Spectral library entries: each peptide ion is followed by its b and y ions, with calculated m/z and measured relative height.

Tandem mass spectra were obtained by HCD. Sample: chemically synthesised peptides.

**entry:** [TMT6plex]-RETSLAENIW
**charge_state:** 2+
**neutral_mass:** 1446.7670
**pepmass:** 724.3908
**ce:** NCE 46
| mass/charge | Relative intensity | Annotation |
| :--- | :--- | :--- |
| 205.097 | 600 | y1+ |
| 318.181 | 70 | y2+ |
| 386.271 | 550 | b1+ |
| 408.742 | 1000 | b5++ |
| 444.261 | 900 | b6++ |
| 508.782 | 820 | b7++ |
| 515.314 | 210 | b2+ |
| 565.804 | 210 | b8++ |
| 616.362 | 190 | b3+ |
| 703.394 | 760 | b4+ |
| 816.478 | 880 | b5+ |
| 887.515 | 580 | b6+ |
| 1016.557 | 700 | b7+ |
| 1130.600 | 430 | b8+ |

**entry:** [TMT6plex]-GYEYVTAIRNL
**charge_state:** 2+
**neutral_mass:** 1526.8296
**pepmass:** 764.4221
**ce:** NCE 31
| mass/charge | Relative intensity | Annotation |
| :--- | :--- | :--- |
| 287.192 | 410 | b1+ |
| 402.246 | 180 | y3+ |
| 450.255 | 430 | b2+ |
| 515.330 | 80 | y4+ |
| 579.298 | 1000 | b3+ |
| 586.367 | 260 | y5+ |
| 687.415 | 390 | y6+ |
| 786.483 | 310 | y7+ |
| 841.429 | 680 | b5+ |
| 942.477 | 410 | b6+ |
| 949.547 | 620 | y8+ |
| 1013.514 | 670 | b7+ |
| 1078.589 | 350 | y9+ |
| 1126.598 | 350 | b8+ |
| 1241.652 | 250 | y10+ |

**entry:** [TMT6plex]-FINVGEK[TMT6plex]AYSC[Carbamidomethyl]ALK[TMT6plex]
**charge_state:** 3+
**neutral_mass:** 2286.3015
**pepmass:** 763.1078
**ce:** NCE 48
| mass/charge | Relative intensity | Annotation |
| :--- | :--- | :--- |
| 376.276 | 440 | y1+ |
| 377.239 | 1000 | b1+ |
| 404.233 | 10 | y5++ |
| 489.360 | 140 | y2+ |
| 490.323 | 300 | b2+ |
| 560.397 | 90 | y3+ |
| 604.366 | 430 | b3+ |
| 623.882 | 50 | b7++ |
| 659.400 | 20 | b8++ |
| 703.434 | 90 | b4+ |
| 720.428 | 60 | y4+ |
| 740.932 | 10 | b9++ |
| 760.456 | 80 | b5+ |
| 807.460 | 70 | y5+ |
| 889.498 | 80 | b6+ |
| 970.523 | 30 | y6+ |
| 1041.560 | 30 | y7+ |

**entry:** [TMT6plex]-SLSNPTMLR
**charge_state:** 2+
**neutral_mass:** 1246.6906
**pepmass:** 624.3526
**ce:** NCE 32
| mass/charge | Relative intensity | Annotation |
| :--- | :--- | :--- |
| 175.119 | 1000 | y1+ |
| 288.203 | 90 | y2+ |
| 317.202 | 400 | b1+ |
| 419.243 | 40 | y3+ |
| 430.286 | 250 | b2+ |
| 517.318 | 220 | b3+ |
| 617.344 | 360 | y5+ |
| 631.361 | 940 | b4+ |
| 728.414 | 50 | b5+ |
| 731.387 | 130 | y6+ |
| 818.419 | 370 | y7+ |
| 829.462 | 440 | b6+ |
| 931.503 | 340 | y8+ |
| 960.502 | 610 | b7+ |
| 1073.586 | 370 | b8+ |

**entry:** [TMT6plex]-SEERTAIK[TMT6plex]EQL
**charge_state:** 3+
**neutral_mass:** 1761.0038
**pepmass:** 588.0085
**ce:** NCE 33
| mass/charge | Relative intensity | Annotation |
| :--- | :--- | :--- |
| 132.102 | 65 | y1+ |
| 260.160 | 65 | y2+ |
| 317.202 | 113 | b1+ |
| 366.198 | 516 | b4++ |
| 416.722 | 81 | b5++ |
| 446.245 | 1000 | b2+ |
| 452.240 | 65 | b6++ |
| 508.782 | 65 | b7++ |
| 575.287 | 274 | b3+ |
| 594.369 | 371 | y8++ |
| 658.890 | 952 | y9++ |
| 746.461 | 355 | y4+ |
| 859.545 | 161 | y5+ |
| 930.582 | 97 | y6+ |
| 1031.630 | 97 | y7+ |

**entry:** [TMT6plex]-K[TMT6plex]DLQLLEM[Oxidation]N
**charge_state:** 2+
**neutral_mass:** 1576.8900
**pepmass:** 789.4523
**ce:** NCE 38
| mass/charge | Relative intensity | Annotation |
| :--- | :--- | :--- |
| 133.061 | 60 | y1+ |
| 280.096 | 110 | y2+ |
| 409.139 | 10 | y3+ |
| 472.302 | 1000 | b4++ |
| 528.845 | 770 | b5++ |
| 585.387 | 430 | b6++ |
| 587.428 | 60 | b1+ |
| 649.908 | 370 | b7++ |
| 702.455 | 150 | b2+ |
| 815.539 | 60 | b3+ |
| 943.598 | 190 | b4+ |
| 1056.682 | 110 | b5+ |
| 1169.766 | 40 | b6+ |
| 1298.808 | 20 | b7+ |

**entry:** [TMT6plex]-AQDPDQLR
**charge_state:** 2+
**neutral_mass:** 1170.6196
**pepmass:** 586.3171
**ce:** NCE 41
| mass/charge | Relative intensity | Annotation |
| :--- | :--- | :--- |
| 175.119 | 310 | y1+ |
| 288.203 | 40 | y2+ |
| 301.207 | 140 | b1+ |
| 416.262 | 490 | y3+ |
| 429.266 | 160 | b2+ |
| 544.293 | 840 | b3+ |
| 628.341 | 1000 | y5+ |
| 756.373 | 250 | b5+ |
| 871.427 | 10 | y7+ |
| 884.431 | 90 | b6+ |

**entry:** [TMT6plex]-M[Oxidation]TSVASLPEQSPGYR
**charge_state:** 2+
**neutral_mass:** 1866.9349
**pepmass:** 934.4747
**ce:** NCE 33
| mass/charge | Relative intensity | Annotation |
| :--- | :--- | :--- |
| 175.119 | 490 | y1+ |
| 338.182 | 40 | y2+ |
| 377.206 | 480 | b1+ |
| 395.204 | 40 | y3+ |
| 478.253 | 140 | b2+ |
| 492.257 | 600 | y4+ |
| 565.285 | 210 | b3+ |
| 579.289 | 200 | y5+ |
| 664.354 | 240 | b4+ |
| 707.347 | 490 | y6+ |
| 735.391 | 200 | b5+ |
| 822.423 | 240 | b6+ |
| 836.390 | 40 | y7+ |
| 933.442 | 1000 | y8+ |
| 935.507 | 420 | b7+ |
| 1046.526 | 200 | y9+ |
| 1133.559 | 310 | y10+ |
| 1161.602 | 50 | b9+ |
| 1204.596 | 390 | y11+ |
| 1289.661 | 20 | b10+ |
| 1303.664 | 150 | y12+ |
| 1376.693 | 30 | b11+ |
| 1390.696 | 360 | y13+ |
| 1491.744 | 190 | y14+ |

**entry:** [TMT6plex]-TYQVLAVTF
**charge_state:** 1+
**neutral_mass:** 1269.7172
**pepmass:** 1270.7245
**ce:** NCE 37
| mass/charge | Relative intensity | Annotation |
| :--- | :--- | :--- |
| 267.134 | 10 | y2+ |
| 331.218 | 210 | b1+ |
| 494.281 | 280 | b2+ |
| 622.340 | 1000 | b3+ |
| 721.408 | 640 | b4+ |
| 834.492 | 550 | b5+ |
| 905.529 | 310 | b6+ |
| 1004.598 | 40 | b7+ |

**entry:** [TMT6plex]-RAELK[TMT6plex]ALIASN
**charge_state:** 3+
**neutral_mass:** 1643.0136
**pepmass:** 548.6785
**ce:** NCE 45
| mass/charge | Relative intensity | Annotation |
| :--- | :--- | :--- |
| 133.061 | 1000 | y1+ |
| 193.639 | 90 | b1++ |
| 220.093 | 410 | y2+ |
| 291.130 | 40 | y3+ |
| 293.679 | 190 | b3++ |
| 350.221 | 30 | b4++ |
| 386.271 | 150 | b1+ |
| 457.308 | 40 | b2+ |
| 528.850 | 530 | b5++ |
| 564.369 | 950 | b6++ |
| 586.351 | 60 | b3+ |
| 620.911 | 680 | b7++ |
| 677.453 | 130 | b8++ |
| 699.435 | 60 | b4+ |
| 712.971 | 30 | b9++ |
| 1056.693 | 40 | b5+ |
| 1058.677 | 20 | y8+ |
| 1240.814 | 10 | b7+ |

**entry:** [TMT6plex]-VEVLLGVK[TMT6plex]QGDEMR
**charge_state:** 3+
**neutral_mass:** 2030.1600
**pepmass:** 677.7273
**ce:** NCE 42
| mass/charge | Relative intensity | Annotation |
| :--- | :--- | :--- |
| 175.119 | 1000 | y1+ |
| 306.159 | 760 | y2+ |
| 329.239 | 380 | b1+ |
| 435.202 | 650 | y3+ |
| 458.281 | 740 | b2+ |
| 557.350 | 700 | b3+ |
| 607.250 | 150 | y5+ |
| 624.832 | 100 | y9++ |
| 670.434 | 480 | b4+ |
| 735.309 | 120 | y6+ |
| 783.518 | 160 | b5+ |
| 787.450 | 130 | y12++ |
| 798.990 | 180 | b11++ |
| 840.539 | 220 | b6+ |
| 851.972 | 70 | y13++ |
| 863.511 | 110 | b12++ |
| 929.031 | 80 | b13++ |
| 1092.567 | 70 | y7+ |
| 1248.657 | 120 | y9+ |

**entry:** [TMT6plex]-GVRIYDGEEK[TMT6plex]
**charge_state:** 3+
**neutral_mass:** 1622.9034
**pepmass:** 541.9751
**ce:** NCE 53
| mass/charge | Relative intensity | Annotation |
| :--- | :--- | :--- |
| 253.163 | 106 | y2++ |
| 271.684 | 745 | b3++ |
| 287.192 | 979 | b1+ |
| 376.276 | 724 | y1+ |
| 386.260 | 1000 | b2+ |
| 409.758 | 43 | b5++ |
| 467.271 | 340 | b6++ |
| 495.782 | 43 | b7++ |
| 505.318 | 340 | y2+ |
| 542.361 | 85 | b3+ |
| 560.303 | 21 | b8++ |
| 691.382 | 213 | y4+ |
| 806.409 | 85 | y5+ |
| 818.509 | 21 | b5+ |
| 933.536 | 85 | b6+ |
| 969.473 | 43 | y6+ |

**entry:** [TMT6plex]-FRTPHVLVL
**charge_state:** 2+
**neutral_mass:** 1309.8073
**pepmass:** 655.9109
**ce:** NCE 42
| mass/charge | Relative intensity | Annotation |
| :--- | :--- | :--- |
| 231.170 | 30 | y2+ |
| 377.239 | 20 | b1+ |
| 434.753 | 1000 | b5++ |
| 484.287 | 460 | b6++ |
| 533.340 | 40 | b2+ |
| 540.829 | 220 | b7++ |
| 590.364 | 40 | b8++ |
| 634.387 | 20 | b3+ |
| 731.440 | 30 | b4+ |
| 868.499 | 120 | b5+ |
| 967.568 | 20 | b6+ |